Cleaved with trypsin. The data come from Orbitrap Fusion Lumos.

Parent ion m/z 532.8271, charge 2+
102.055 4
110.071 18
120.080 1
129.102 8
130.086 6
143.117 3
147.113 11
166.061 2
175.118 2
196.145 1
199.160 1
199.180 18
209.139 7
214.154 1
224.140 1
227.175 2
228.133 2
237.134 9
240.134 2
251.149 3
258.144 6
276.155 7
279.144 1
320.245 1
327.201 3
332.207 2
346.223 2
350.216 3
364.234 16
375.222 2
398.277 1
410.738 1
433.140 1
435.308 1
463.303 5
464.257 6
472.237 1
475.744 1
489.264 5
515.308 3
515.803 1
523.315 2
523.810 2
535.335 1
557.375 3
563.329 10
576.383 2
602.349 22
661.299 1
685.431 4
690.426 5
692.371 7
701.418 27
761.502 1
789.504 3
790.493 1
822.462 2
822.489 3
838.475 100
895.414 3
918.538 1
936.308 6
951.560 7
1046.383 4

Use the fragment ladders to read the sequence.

With a charge of 2+, the precursor at m/z 532.8271 amounts to 1063.640 Da as a neutral molecule.

y series, reading in from the C-terminus, initial value water plus a proton (19.018):
y1 147.113: +128.095 = K
y2 276.155: +129.042 = E
y3 375.222: +99.067 = V
y4 489.264: +114.042 = N
y5 602.349: +113.085 = L/I
y6 701.418: +99.069 = V
y7 838.475: +137.057 = H
y8 951.560: +113.085 = L/I
Subtract the last y ion from the whole peptide (MH+): 113.09 = L/I

From the N-terminus, the b series, with one proton (1.007) as its origin:
b2 227.175: +226.168 = a mass that would fit L/I + L/I
b3 364.234: +137.059 = H
b4 463.303: +99.069 = V
b5 576.383: +113.080 = L/I
b6 690.426: +114.043 = N
b8 918.538: +228.112 = a mass that would fit D + L/I, or E + V, or M + P
End of the b ladder to MH+ - H2O: 128.10 = K

Peptide match LIHVLNVEK; calc. mass 1063.639 Da. These steps cannot tell L from I.

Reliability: near certain
Peak identities: 102.06 = E immonium | 110.07 = H immonium | 129.10 = y1-H2O | 130.09 = y1-NH3 | 147.11 = y1 | 199.18 = a2 | 209.14 = HV-CO internal | 227.18 = b2 | 228.13 = LN internal | 237.13 = HV internal | 251.15 = IH internal | 258.14 = y2-H2O | 276.16 = y2 | 327.20 = VLN internal | 346.22 = b3-H2O | 350.22 = IHV internal | 364.23 = b3 | 375.22 = y3 | 410.74 = y7-H2O^2 | 435.31 = a4 | 463.30 = b4 | 464.26 = HVLN internal | 472.24 = y4-NH3 | 489.26 = y4 | 576.38 = b5 | 602.35 = y5 | 690.43 = b6 | 701.42 = y6 | 838.48 = y7 | 918.54 = b8 | 951.56 = y8